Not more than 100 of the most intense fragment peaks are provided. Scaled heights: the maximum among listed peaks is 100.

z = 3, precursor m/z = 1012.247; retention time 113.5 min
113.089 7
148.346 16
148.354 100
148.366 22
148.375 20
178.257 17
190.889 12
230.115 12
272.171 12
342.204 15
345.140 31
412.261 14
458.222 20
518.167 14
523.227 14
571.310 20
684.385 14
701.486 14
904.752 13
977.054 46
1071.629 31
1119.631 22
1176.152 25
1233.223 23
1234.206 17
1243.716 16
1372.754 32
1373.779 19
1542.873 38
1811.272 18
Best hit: TQDLLLLDVAPLSLGIETAGGVMTKLIPR [very likely, 90%]
Elemental formula: C136H236N34O41S
Theoretical neutral mass: 3033.7148 Da
Share of listed intensity explained: 52%
Cleavages seen: 12 of 28
Residues the ladder does not order: T1-Q2, D8-A10, P11-L14, G15-I16, T18-A19, G20-I27, P28-R29
Annotated peaks: b2 230.115, y2 272.171, internal DLL 342.204, b3 345.140, b4 458.222, b5 571.310, b6 684.385, y19++ 977.054, y10 1071.629, y22++ 1119.631, y23++ 1176.152, y12 1243.716, y13 1372.754, b27-NH3++ 1373.779, y15 1542.873

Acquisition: Sample details: organism: Saccharomyces cerevisiae. Digestion was done with trypsin. Fragmentation was done with HCD.